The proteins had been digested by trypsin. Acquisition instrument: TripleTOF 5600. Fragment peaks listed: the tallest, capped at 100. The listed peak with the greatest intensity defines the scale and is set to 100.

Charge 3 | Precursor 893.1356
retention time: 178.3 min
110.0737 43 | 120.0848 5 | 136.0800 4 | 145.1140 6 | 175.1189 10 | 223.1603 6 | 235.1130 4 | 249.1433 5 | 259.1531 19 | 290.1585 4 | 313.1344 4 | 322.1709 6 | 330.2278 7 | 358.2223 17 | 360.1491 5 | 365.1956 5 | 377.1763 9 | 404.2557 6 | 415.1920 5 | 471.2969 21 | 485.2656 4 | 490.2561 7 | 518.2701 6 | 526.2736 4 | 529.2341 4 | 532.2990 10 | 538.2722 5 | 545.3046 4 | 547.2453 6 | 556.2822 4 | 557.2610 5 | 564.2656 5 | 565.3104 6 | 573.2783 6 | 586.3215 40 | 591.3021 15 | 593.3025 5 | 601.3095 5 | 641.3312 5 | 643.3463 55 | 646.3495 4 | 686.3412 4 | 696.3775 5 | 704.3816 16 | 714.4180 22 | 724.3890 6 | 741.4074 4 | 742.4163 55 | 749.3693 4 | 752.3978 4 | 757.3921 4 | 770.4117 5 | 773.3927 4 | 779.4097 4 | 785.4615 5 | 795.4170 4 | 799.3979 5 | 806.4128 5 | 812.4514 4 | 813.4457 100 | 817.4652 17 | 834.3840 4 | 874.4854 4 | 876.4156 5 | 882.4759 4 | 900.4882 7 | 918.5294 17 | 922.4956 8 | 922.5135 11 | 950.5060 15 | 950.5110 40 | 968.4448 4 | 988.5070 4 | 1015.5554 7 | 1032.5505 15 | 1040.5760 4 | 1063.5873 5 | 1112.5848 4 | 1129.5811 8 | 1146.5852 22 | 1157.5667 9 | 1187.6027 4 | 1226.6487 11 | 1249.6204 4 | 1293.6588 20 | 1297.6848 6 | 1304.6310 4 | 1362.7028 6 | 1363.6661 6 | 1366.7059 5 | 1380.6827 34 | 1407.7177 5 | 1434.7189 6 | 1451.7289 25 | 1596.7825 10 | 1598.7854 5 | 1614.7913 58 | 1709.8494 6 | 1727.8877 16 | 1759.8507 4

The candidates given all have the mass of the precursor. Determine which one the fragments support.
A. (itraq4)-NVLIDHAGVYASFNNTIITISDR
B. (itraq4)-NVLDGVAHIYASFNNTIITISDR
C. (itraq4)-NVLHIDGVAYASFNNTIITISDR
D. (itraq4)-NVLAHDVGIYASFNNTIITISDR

Candidate B.

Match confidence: 99%
Annotated peaks:
mz,ion
110.07,imm. H
175.12,y1
259.15,b1
330.23,a2
358.22,b2
360.15,y3-NH3
377.18,y3
471.30,b3
490.26,y4
532.30,b9^2+
586.32,b4
591.30,y5
643.35,b5
704.38,y6
714.42,a6
724.39,b6-H2O
742.42,b6
757.39,b13-H2O^2+
799.40,y14-NH3^2+
813.45,b7
817.47,y7
900.49,y8-H2O
918.53,y8
922.51,a8
950.51,b8
1032.55,y9
1063.59,b9
1129.58,y10-NH3
1146.59,y10
1226.65,b10
1293.66,y11
1297.68,b11
1362.70,y12-H2O
1363.67,y12-NH3
1366.71,b12-H2O
1380.68,y12
1434.72,y13-NH3
1451.73,y13
1596.78,y14-H2O
1614.79,y14
1709.85,y15-H2O
1727.89,y15
1759.85,b15